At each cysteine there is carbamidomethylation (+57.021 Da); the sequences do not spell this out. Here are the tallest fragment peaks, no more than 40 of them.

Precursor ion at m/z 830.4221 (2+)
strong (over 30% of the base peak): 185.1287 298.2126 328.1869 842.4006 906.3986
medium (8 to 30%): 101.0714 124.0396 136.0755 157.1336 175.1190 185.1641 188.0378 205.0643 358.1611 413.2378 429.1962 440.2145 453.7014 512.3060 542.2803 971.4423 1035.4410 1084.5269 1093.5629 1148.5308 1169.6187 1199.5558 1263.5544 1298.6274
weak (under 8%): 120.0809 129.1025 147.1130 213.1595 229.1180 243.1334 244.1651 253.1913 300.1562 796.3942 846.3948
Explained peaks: 842.40 -> y(8)-CH4SO | 906.40 -> y(8) | 185.13 -> b(2) | 298.21 -> b(3) | 328.19 -> int(LVD) | 157.13 -> a(2) | 1199.56 -> y(11)-CH4SO | 971.44 -> y(9)-CH4SO | 1263.55 -> y(11) | 1035.44 -> y(9) | 185.16 -> int(LV-CO) | 1084.53 -> y(10)-CH4SO | 1148.53 -> y(10) | 175.12 -> y(1) | 512.31 -> b(5) | 358.16 -> int(DLE) | 453.70 -> y(8)^2+ | 1298.63 -> y(12)-CH4SO | 213.16 -> int(LV) | 229.12 -> int(DL) | 243.13 -> int(LE)
Plausible peptides: {"AILVDLEPGTM(+15.99)DS(+27.99)VR": "weak", "AILVDLEPGT(+27.99)M(+15.99)DSVR": "very weak"}

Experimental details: Origin (species): Homo sapiens. Sample details: strain: VCaP; material: prostate cancer cell line. The protease used was trypsin. The instrument was Q Exactive Plus, and the fragmentation method was HCD.